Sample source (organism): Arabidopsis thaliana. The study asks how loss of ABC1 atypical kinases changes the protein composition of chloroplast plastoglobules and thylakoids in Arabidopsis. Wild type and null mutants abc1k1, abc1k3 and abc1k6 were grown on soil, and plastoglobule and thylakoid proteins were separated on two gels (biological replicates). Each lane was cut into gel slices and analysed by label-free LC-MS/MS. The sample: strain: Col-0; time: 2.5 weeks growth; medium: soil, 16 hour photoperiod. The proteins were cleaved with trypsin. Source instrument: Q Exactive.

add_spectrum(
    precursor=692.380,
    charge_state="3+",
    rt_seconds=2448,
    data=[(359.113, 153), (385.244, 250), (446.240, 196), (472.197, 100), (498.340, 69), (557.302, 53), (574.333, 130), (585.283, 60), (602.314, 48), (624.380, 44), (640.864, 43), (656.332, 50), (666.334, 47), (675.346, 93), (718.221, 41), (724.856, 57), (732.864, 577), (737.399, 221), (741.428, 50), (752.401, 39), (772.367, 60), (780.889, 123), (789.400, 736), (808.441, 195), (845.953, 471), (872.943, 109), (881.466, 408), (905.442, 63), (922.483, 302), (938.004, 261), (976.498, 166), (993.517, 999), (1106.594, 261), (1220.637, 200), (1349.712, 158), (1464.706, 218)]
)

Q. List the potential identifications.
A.
  SLLALLDENIANAYKGNQK: very high, 99%

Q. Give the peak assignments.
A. 385.24 (b(4)), 446.24 (y(4)), 498.34 (b(5)), 557.30 (y(5)-NH3), 574.33 (y(5)), 602.31 (y(11)-NH3^2), 666.33 (y(12)-H2O^2), 675.35 (y(12)^2), 732.86 (y(13)^2), 737.40 (y(6)), 780.89 (y(14)-NH3^2), 789.40 (y(14)^2), 808.44 (y(7)), 845.95 (y(15)^2), 872.94 (y(16)-NH3^2), 881.47 (y(16)^2), 905.44 (y(8)-NH3), 922.48 (y(8)), 938.00 (y(17)^2), 976.50 (y(9)-NH3), 993.52 (y(9)), 1106.59 (y(10)), 1220.64 (y(11)), 1349.71 (y(12)), 1464.71 (y(13))

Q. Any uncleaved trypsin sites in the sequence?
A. Missed after K15; count 1.